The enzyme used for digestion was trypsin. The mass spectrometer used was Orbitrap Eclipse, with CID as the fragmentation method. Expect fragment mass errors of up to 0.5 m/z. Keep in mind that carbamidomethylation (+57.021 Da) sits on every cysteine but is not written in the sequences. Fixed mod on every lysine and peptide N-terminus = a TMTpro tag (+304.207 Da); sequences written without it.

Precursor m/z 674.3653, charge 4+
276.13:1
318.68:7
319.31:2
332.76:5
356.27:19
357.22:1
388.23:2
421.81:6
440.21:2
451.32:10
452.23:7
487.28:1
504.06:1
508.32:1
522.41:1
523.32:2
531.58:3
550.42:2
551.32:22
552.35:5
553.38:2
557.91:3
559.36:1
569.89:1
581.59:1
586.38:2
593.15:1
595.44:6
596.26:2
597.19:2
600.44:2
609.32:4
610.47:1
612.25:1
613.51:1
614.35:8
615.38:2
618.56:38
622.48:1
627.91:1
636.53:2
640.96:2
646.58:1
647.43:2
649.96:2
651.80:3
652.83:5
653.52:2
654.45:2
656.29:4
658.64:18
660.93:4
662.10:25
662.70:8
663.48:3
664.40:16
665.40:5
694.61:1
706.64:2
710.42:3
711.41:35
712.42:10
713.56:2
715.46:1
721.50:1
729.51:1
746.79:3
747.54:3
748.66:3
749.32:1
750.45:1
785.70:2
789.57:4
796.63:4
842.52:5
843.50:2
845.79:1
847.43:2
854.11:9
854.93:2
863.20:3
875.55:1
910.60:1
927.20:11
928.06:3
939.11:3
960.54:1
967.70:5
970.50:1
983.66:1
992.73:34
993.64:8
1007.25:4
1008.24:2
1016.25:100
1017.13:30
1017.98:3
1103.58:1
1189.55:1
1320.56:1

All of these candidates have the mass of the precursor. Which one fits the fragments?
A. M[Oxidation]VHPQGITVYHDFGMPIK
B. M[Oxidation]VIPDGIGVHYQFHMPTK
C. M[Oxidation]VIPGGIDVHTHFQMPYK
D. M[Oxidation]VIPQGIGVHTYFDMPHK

Answer: C
For the b and y ions, the match counts are 13 for A, 15 for B, 32 for C and 9 for D.

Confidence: secure, 99%
Labelled peaks: {"y15^2": 1016.25, "b14^3": 618.56, "y3": 711.41, "b15^2": 992.73, "b2": 551.32, "y3^2": 356.27, "b3": 664.40, "b14^2": 927.20, "y1": 451.32, "y3 13C": 712.42, "y11^2 or b13-H2O^2": 854.11, "y2": 614.35, "y4^2": 421.81, "y14^2": 967.70, "b2 13C": 552.35, "y4": 842.52, "b3 13C": 665.40, "y10^2": 796.63, "b12^2": 789.57, "y9^2": 746.79, "y13^2": 939.11, "y2 13C": 615.38, "y4 13C": 843.50}